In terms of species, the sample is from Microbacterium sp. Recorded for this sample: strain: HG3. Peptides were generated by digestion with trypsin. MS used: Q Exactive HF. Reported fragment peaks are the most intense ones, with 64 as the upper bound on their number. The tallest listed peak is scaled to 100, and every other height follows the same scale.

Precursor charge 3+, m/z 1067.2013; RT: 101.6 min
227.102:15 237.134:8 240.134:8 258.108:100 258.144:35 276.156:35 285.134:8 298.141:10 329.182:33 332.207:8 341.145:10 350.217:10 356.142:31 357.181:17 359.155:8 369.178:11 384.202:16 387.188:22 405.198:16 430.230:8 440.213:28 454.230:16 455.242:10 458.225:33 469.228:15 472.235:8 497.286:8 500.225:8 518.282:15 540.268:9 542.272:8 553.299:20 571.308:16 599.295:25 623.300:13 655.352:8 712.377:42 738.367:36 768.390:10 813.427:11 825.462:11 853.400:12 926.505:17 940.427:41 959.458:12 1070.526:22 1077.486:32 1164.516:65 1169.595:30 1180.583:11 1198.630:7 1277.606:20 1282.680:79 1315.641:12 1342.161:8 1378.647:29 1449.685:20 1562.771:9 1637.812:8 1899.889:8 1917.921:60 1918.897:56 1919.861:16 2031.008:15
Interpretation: AADVTLGSAFHVIPEELATLSHSDGYLEEK 99%
Modifications: none
Formula: C142H219N35O49
Calculated monoisotopic mass: 3198.5721 Da
Mass error: +3.1 ppm
Bond coverage: 19 of 29
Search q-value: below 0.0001
Observed mass: 3198.582 Da
What each peak is: 227.102 is int PE, 237.134 is int HV, 258.108 is b3, 258.144 is y2-H2O, 276.156 is y2, 285.134 is int FH, 329.182 is a4, 350.217 is int HVI, 356.142 is int PEE, 357.181 is b4, 384.202 is int FHV, 387.188 is y3-H2O, 405.198 is y3, 430.230 is a5, 440.213 is b5-H2O, 455.242 is int AFHV, 458.225 is b5, 469.228 is int IPEE, 497.286 is int FHVI, 518.282 is y4, 540.268 is int PEELA, 553.299 is b6-H2O, 571.308 is b6, 738.367 is y6, 768.390 is b9-H2O, 853.400 is y7, 940.427 is y8, 959.458 is y17²⁺, 1070.526 is b11, 1077.486 is y9, 1164.516 is y10, 1169.595 is b12, 1277.606 is y11, 1282.680 is b13, 1378.647 is y12, 1449.685 is y13, 1562.771 is y14, 1637.812 is b16, 1899.889 is y17-H2O, 1917.921 is y17, 2031.008 is y18